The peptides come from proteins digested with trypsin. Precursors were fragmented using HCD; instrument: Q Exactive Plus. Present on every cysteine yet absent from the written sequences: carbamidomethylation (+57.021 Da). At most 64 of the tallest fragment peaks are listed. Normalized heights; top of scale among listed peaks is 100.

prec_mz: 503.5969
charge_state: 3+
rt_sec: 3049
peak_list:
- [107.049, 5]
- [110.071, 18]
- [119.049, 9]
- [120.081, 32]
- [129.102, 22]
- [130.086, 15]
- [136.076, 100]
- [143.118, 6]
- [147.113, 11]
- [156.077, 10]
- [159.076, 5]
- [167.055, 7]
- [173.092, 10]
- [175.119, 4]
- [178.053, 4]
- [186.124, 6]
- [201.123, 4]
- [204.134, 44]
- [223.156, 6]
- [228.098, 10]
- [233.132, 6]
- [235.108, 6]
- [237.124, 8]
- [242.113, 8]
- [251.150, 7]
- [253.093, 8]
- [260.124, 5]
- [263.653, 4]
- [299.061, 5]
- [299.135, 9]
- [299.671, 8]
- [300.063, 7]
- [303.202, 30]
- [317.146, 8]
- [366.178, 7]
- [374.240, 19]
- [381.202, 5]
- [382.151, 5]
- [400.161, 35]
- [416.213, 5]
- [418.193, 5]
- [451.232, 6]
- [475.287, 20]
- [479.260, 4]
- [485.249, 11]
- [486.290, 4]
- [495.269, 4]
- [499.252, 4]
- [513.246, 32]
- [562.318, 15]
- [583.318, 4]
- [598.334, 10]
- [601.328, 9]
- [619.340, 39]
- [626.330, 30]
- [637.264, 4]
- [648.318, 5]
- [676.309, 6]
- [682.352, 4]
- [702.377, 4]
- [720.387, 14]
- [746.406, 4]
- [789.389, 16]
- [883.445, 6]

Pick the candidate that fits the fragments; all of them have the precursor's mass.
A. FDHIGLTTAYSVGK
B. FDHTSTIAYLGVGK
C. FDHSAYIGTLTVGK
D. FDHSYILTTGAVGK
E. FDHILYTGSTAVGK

Choice E (FDHILYTGSTAVGK).

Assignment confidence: firm, 99%
Fragment assignments: 147.113: y1; 204.134: y2; 303.202: y3; 374.240: y4; 475.287: y5; 562.318: y6; 619.340: y7; 720.387: y8; 883.445: y9; 400.161: b3; 513.246: b4; 626.330: b5; 789.389: b6; 129.102: y1-H2O; 130.086: y1-NH3; 186.124: y2-H2O; 601.328: y7-H2O; 702.377: y8-H2O; 382.151: b3-H2O; 235.108: a2; 485.249: a4; 598.334: a5; 159.076: int(TG); 173.092: int(TA); 223.156: int(HI-CO); 242.113: int(STA-H2O); 251.150: int(HI); 253.093: int(DH); 260.124: int(STA); 317.146: int(GSTA); 366.178: int(DHI); 479.260: int(DHIL); 110.071: imm. H; 120.081: imm. F; 136.076: imm. Y